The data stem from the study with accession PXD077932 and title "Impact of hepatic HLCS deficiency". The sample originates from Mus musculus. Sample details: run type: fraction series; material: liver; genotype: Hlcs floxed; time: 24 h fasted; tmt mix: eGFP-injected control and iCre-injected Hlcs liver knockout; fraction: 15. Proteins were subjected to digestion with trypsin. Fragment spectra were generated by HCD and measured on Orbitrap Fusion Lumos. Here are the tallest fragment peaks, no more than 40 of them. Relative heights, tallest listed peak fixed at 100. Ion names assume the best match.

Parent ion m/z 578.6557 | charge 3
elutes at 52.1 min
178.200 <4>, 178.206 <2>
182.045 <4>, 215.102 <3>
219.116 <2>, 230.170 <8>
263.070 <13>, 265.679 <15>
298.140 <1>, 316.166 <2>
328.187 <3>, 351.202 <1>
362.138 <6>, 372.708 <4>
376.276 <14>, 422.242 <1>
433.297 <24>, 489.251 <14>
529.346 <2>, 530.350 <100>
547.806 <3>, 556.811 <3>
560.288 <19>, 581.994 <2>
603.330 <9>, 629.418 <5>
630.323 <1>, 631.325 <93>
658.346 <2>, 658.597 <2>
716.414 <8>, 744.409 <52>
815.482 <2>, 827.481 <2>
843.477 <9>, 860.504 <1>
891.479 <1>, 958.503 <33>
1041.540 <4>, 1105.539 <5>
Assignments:
376.276  y1 +K[TMT6plex]
433.297  y2 +G
530.350  y3 +P
265.679  y3^2+
629.418  y4 +V
891.479  y6 +DM[Oxidation]
489.251  b3 +[TMT6plex]-SGD
560.288  b4 +A
631.325  b5 +A
744.409  b6 +I
843.477  b7 +V
958.503  b8 +D
1105.539  b9 +M[Oxidation]
827.481  y6-CH4SO
1041.540  b9-CH4SO
603.330  a5
716.414  a6
815.482  a7
215.102  int. VD
263.070  int. DM[Oxidation]
328.187  int. IVD
362.138  int. VDM[Oxidation]
230.170  tag ion
Top candidate: [TMT6plex]-SGDAAIVDM[Oxidation]VPGK[TMT6plex] [0.99]
PTMs: a TMT 6/10/11-plex tag on the N-terminus, oxidation on M9 and a TMT 6/10/11-plex tag on K13
Molecular formula: C69[13C]8H130N16[15N]2O24S
Calculated mass: 1732.9435 Da
Share of listed intensity explained: 92%
Source protein: Elongation factor 1-alpha 1 (Eef1a1, P10126)
Organism: Mus musculus
Observed mass: 1732.945 Da
Order not fixed by the main ion series: S1-D3